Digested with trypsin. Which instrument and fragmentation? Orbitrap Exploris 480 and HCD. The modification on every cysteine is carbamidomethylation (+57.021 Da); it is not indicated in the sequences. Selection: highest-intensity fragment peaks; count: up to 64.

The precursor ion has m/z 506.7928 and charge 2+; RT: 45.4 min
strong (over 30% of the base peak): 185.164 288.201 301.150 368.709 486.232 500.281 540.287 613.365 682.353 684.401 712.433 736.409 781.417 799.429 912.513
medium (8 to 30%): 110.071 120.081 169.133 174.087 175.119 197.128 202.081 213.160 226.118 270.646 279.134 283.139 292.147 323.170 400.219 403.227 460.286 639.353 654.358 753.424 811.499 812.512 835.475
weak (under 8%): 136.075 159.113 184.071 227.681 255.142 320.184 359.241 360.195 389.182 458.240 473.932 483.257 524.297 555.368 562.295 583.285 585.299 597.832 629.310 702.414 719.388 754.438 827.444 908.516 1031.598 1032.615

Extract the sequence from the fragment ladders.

The precursor at m/z 506.7928, charge 2+, has a neutral mass of 1011.571 Da.

y ions: C-terminus first, starting mass water plus a proton (19.018):
y1 175.119: +156.101 = R
y2 288.201: +113.082 = L/I
y3 403.227: +115.026 = D
y4 500.281: +97.054 = P
y5 613.365: +113.084 = L/I
y6 712.433: +99.068 = V
y7 811.499: +99.066 = V
From: last y ion; to: whole peptide (MH+); difference: 201.08 = a gap, perhaps N + S

The b ions, taken from the N-terminus, build up from a proton (1.007):
b2 202.081: +201.074 = a gap, perhaps N + S
b3 301.150: +99.069 = V
b4 400.219: +99.069 = V

Partial sequence: [gap 201.074]VVLPDLR. L is written for L/I.

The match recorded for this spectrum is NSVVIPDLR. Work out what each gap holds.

NS weighs 201.075, for the gap of 201.074.
The peptide's calculated mass is 1011.571 Da.

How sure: firm
Peak annotations: 712.433 -> y6; 288.201 -> y2; 500.281 -> y4; 613.365 -> y5; 301.150 -> b3; 175.119 -> y1; 811.499 -> y7; 202.081 -> b2; 403.227 -> y3; 174.087 -> a2; 283.139 -> b3-H2O; 400.219 -> b4; 184.071 -> b2-H2O; 483.257 -> y4-NH3